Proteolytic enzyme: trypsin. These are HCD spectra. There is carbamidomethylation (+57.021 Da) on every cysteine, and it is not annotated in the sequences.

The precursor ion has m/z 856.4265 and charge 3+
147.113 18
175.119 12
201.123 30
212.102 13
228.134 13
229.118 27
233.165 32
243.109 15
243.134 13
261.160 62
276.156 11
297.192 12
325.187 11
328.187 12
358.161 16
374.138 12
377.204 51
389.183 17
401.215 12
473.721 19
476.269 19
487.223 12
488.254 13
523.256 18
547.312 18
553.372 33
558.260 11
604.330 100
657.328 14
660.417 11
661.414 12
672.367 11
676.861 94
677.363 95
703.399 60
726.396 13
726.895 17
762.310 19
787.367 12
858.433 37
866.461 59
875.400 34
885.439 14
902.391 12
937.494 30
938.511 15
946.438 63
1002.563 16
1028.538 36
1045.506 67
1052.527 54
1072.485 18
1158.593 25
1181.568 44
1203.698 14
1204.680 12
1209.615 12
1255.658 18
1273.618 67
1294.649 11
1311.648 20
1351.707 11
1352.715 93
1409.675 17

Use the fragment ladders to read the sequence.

A neutral mass of 2566.258 Da follows from the precursor at m/z 856.4265 with charge 3+.

The y-ion series, read from the C-terminus, with a start of 19.018 (water plus a proton):
y1 147.113: +128.095 = K
y2 276.156: +129.043 = E
y3 377.204: +101.048 = T
y4 476.269: +99.065 = V
y5 547.312: +71.043 = A
y6 604.330: +57.018 = G
y7 703.399: +99.069 = V
y8 866.461: +163.062 = Y
y9 937.494: +71.033 = A
y10 1052.527: +115.033 = D
y11 1181.568: +129.041 = E
y12 1294.649: +113.081 = L/I
y13 1409.675: +115.026 = D
Last y -> MH+ (whole peptide): 1157.59 = a stretch of undetermined residues

b ions: N-terminus first, starting mass one proton (1.007):
b? 389.183: +388.176 = a stretch of undetermined residues
b? 762.310: +373.127 = a stretch of undetermined residues
b? 875.400: +113.090 = L/I
b? 946.438: +71.038 = A
b? 1045.506: +99.068 = V
b? 1158.593: +113.087 = L/I
b? 1273.618: +115.025 = D

Reading, N- to C-terminus: <388.176><373.127>LAVLDLEDAYVGAVTEK (unresolved stretches are given as masses). L = Leu or Ile.

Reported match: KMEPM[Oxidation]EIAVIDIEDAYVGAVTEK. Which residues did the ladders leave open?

KME accounts for the 388.176 gap (calc. 388.178).
PM[Oxidation]E accounts for the 373.127 gap (calc. 373.131).
Its calculated mass is 2566.255 Da, and the precursor gives 2566.258.

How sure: high, 90%
Alternative assignments: KM[Oxidation]EPMEIAVIDIEDAYVGAVTEK, very low, 5%
What each peak is under the best match: 147.11 (y1), 276.16 (y2), 377.20 (y3), 476.27 (y4), 547.31 (y5), 604.33 (y6), 703.40 (y7), 866.46 (y8), 937.49 (y9), 1052.53 (y10), 1181.57 (y11), 1294.65 (y12), 1409.68 (y13), 389.18 (b3), 762.31 (b6), 875.40 (b7), 946.44 (b8), 473.72 (b8 2+), 1045.51 (b9), 523.26 (b9 2+), 1158.59 (b10), 1273.62 (b11), 1209.62 (b11-CH4SO), 201.12 (int VT), 228.13 (int VGA), 229.12 (int ID), 243.13 (int EI), 328.19 (int VID), 358.16 (int DIE), 374.14 (int EPM[Oxidation]), 487.22 (int PM[Oxidation]EI), 558.26 (int PM[Oxidation]EIA), 657.33 (int PM[Oxidation]EIAV)